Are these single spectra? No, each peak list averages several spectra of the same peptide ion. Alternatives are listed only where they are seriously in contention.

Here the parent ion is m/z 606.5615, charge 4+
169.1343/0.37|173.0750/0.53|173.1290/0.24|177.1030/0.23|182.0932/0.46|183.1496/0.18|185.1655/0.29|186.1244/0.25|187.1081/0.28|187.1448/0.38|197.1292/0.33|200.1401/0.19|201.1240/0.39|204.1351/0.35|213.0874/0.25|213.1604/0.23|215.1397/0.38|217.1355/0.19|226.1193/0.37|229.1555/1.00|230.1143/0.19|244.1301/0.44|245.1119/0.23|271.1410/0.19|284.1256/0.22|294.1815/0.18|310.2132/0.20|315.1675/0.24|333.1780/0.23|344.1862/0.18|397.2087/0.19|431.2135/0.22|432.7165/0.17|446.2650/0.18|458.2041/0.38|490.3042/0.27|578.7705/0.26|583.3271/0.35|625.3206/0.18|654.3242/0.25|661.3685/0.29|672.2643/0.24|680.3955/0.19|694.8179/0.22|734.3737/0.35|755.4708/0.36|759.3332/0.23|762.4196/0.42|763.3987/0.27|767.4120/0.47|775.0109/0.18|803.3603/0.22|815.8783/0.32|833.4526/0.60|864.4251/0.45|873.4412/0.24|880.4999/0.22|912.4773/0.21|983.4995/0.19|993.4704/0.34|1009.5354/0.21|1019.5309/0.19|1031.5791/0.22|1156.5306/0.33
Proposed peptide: FKETDLVTIGNDAWATGNPVFK (confidence 90%)
Share of listed intensity explained: 11% | Protein's organism: Escherichia coli | Order not shown by the fragments: F1-L6, V7-A13, W14-A15, G17-N18, F21-K22
Peak identities:
y3 2+: 197.1292
y2: 294.1815
y4: 490.3042
y6: 661.3685
b6: 734.3737
y7: 762.4196
y9: 1019.5309

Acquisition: Organism: Escherichia coli. MS/MS fragmentation: HCD.